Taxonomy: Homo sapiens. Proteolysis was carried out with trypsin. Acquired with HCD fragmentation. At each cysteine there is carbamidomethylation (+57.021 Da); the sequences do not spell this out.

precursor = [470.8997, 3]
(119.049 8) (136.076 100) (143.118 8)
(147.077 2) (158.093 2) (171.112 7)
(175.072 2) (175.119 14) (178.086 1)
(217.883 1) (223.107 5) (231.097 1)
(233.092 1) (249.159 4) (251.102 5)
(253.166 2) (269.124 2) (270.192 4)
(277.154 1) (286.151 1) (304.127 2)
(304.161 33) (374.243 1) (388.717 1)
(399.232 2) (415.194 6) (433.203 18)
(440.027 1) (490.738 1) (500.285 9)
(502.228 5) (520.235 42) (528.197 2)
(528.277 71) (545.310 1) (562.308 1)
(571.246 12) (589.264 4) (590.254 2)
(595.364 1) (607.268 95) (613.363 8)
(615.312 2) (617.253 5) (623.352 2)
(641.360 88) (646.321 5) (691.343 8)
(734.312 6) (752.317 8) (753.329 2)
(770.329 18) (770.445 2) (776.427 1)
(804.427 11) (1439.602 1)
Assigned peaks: 136.076 [imm Y], 607.268 [y(5)], 641.360 [b(5)], 528.277 [b(4)], 520.235 [y(4)], 304.161 [y(2)], 770.329 [y(6)], 433.203 [y(3)], 175.119 [y(1)], 804.427 [b(6)], 500.285 [a(4)], 752.317 [y(6)-18], 613.363 [a(5)], 415.194 [y(3)-18], 223.107 [YS-28 internal], 502.228 [y(4)-18], 251.102 [YS internal], 270.192 [b(2)], 249.159 [IY-28 internal], 175.072 [SS internal], 253.166 [b(2)-17], 147.077 [SS-28 internal], 158.093 [y(1)-17], 399.232 [b(3)], 623.352 [b(5)-18], 776.427 [a(6)], 277.154 [IY internal], 286.151 [y(2)-18], 233.092 [YS-18 internal]
Candidate: LRQ(deam)EIYSSEER, 99%
Precursor mass error: -1.0 ppm
Intensity explained: 86%
Protein match: Transferrin receptor protein 2 (TFR2, Q9UP52)
Taxon: Homo sapiens
Stretches of unproven order: L1-R2